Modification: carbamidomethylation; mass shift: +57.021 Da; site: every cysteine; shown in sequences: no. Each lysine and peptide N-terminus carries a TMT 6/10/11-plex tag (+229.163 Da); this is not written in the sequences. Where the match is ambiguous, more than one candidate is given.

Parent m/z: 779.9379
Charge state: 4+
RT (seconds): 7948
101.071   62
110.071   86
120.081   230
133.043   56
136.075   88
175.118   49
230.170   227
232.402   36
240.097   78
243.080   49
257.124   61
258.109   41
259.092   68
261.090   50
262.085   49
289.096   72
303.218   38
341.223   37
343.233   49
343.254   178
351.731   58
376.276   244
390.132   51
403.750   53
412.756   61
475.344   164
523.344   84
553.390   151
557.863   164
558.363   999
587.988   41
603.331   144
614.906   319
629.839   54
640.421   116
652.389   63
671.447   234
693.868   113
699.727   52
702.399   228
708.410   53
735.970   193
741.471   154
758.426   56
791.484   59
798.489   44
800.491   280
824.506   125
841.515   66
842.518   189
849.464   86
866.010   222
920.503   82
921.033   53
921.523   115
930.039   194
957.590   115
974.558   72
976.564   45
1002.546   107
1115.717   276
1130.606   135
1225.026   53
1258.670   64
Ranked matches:
1) LPLSTTCQQQMEELLPAKDVK, 0.99
PTMs: only the fixed ones; Theoretical neutral mass: 3115.7230 Da; Explained intensity: 69%; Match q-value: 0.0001; From protein: Complement factor B (CFB, A0ABI7YSR0)
Peak labels: [(101.071, "Q immonium"), (133.043, "C(cam) immonium"), (230.170, "tag ion"), (243.080, "int. ME-H2O"), (257.124, "int. QQ"), (259.092, "int. EE"), (261.090, "int. ME"), (262.085, "int. TC"), (289.096, "int. CQ"), (343.254, "b1"), (376.276, "y1"), (390.132, "int. MEE"), (475.344, "y2"), (553.390, "b3"), (558.363, "y6 2+"), (614.906, "y7 2+"), (640.421, "b4"), (671.447, "y8 2+"), (735.970, "y9 2+"), (741.471, "b5"), (791.484, "y10-H2O 2+"), (800.491, "y10 2+"), (824.506, "b6-H2O"), (842.518, "b6"), (866.010, "y11 2+"), (921.033, "y12-H2O 2+"), (921.523, "y12-NH3 2+"), (930.039, "y12 2+"), (974.558, "a7"), (1002.546, "b7"), (1115.717, "y6"), (1130.606, "b8"), (1258.670, "b9")]

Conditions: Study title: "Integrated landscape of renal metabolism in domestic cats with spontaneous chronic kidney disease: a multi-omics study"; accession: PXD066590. Sample: Felis catus. Sample conditions: material: kidney medulla. For digestion, trypsin was used. The peptides were measured on Orbitrap Fusion Lumos.